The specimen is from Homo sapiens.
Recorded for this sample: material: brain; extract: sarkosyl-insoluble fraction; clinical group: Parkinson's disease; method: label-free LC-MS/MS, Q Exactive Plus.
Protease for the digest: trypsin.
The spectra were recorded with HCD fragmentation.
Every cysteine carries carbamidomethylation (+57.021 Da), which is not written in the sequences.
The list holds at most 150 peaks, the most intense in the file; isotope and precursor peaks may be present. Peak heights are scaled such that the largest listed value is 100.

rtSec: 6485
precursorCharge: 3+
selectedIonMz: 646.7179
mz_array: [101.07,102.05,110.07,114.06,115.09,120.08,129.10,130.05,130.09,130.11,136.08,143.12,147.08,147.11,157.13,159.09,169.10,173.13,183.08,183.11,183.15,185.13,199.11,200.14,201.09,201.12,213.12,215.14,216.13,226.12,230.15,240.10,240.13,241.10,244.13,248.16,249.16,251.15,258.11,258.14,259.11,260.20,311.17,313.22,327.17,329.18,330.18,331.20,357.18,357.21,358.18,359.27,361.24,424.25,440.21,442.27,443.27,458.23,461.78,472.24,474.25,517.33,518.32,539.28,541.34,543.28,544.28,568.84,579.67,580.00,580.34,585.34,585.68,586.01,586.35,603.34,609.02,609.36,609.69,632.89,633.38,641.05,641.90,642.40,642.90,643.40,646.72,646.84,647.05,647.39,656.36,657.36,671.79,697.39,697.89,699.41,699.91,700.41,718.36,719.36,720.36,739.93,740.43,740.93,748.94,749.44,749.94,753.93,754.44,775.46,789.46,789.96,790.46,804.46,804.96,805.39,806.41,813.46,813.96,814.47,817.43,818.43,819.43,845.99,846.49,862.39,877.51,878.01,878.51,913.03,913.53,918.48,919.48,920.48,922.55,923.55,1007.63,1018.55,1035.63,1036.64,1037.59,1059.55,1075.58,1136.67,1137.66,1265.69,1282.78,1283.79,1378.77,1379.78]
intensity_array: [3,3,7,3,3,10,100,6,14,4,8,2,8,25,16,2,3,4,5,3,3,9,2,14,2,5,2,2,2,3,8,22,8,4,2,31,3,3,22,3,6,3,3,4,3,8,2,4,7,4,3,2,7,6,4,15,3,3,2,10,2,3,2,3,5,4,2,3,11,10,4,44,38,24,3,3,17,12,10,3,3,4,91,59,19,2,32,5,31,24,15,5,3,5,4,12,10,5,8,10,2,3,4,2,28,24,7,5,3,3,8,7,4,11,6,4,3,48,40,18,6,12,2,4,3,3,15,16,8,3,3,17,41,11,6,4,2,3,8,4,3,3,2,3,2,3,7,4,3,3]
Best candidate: LAKEVDPQGLRTIGVITK
Conf.: near certain
Not ruled out: -
PTMs: none | Chemical formula: C86H152N24O26 | Calculated mass: 1937.1310 Da | Cleavages seen: 10 of 17 | Order not fixed by the main ion series: P7-I13, G14-V15
Labelled peaks:
101.07: immonium Q
102.05: immonium E
129.10: y1-18
130.09: y1-17
130.11: y1-18 iso1
147.11: y1
157.13: a2
185.13: b2
200.14: AK internal
213.12: b4-17^2
215.14: TI internal
226.12: PQ internal
230.15: y2-18
240.13: KE-18 internal
248.16: y2
249.16: y2 iso1
258.14: KE internal
311.17: AKE-18 internal
313.22: b3
329.18: AKE internal
330.18: AKE internal iso1
357.21: KEV internal
361.24: y3
424.25: b4-18
440.21: VDPQ internal
442.27: b4
443.27: b4 iso1
472.24: KEVD internal
517.33: y5
541.34: b5
585.34: y16^3
585.68: y16^3 iso1
586.01: y16^3 iso2
586.35: y16^3 iso3
609.02: y17^3
609.36: y17^3 iso1
609.69: y17^3 iso2
632.89: y12-18^2
633.38: y12-17^2
641.05: precursor-17^3
641.90: y12^2
642.40: y12^2 iso1
642.90: y12^2 iso2
643.40: y12^2 iso3
646.72: precursor^3
647.05: precursor^3 iso1
656.36: b6
657.36: b6 iso1
699.41: y13^2
699.91: y13^2 iso1
700.41: y13^2 iso2
740.43: y14-17^2
740.93: y14-17^2 iso1
748.94: y14^2
749.44: y14^2 iso1
749.94: y14^2 iso2
789.46: b15^2
789.96: b15^2 iso1
790.46: b15^2 iso2
804.46: y15-18^2
804.96: y15-18^2 iso1
813.46: y15^2
813.96: y15^2 iso1
814.47: y15^2 iso2
845.99: b16^2
846.49: b16^2 iso1
877.51: y16^2
878.01: y16^2 iso1
878.51: y16^2 iso2
913.03: y17^2
913.53: y17^2 iso1
1282.78: y12
1283.79: y12 iso1